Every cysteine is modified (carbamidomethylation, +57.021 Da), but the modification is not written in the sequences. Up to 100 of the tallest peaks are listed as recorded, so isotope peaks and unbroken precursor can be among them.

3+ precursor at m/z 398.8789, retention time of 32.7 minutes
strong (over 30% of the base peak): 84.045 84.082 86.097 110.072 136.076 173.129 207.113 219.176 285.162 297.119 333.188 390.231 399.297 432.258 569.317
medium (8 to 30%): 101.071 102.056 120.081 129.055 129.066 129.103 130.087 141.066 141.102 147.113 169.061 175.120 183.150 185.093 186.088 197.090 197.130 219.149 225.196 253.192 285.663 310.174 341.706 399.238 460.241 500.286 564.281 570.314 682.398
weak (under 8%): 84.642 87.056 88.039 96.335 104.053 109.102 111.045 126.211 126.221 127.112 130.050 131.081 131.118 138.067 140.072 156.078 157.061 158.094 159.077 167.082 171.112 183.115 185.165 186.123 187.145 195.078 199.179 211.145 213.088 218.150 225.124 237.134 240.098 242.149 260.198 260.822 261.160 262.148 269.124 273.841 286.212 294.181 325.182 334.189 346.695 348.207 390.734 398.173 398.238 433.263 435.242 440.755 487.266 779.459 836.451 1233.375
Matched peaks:
175.120 → y1 +R
262.148 → y2 +S
333.188 → y3 +A
432.258 → y4 +V
569.317 → y5 +H
285.162 → y5++
682.398 → y6 +L
341.706 → y6++
779.459 → y7 +P
390.231 → y7++
440.755 → y8++ +T
158.094 → y1-NH3
169.061 → b2-H2O
297.119 → b3-H2O
102.056 → a1
159.077 → a2
348.207 → internal-PLH
84.045 → Imm-E-H2O
86.097 → Imm-L/I
101.071 → Imm-Q
110.072 → Imm-H
285.663 → y5++ isotope
334.189 → y3 isotope
390.734 → y7++ isotope
433.263 → y4 isotope
Matches: {"EGQTPLHVASR": "99%"}
Mass error: -0.3 ppm | Cleavages seen: 8 of 10 | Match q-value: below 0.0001 | Protein match: Ankyrin (Ank, Q24241) | Organism: Drosophila melanogaster | Precursor neutral mass: 1193.615 Da | Order not shown by the fragments: E1-Q3

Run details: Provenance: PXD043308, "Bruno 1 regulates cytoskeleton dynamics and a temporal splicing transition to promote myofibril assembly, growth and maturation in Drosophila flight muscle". Sample species: Drosophila melanogaster. Sample details: material: flight muscle. The peptides come from proteins digested with trypsin. Instrument: Q Exactive HF, HCD.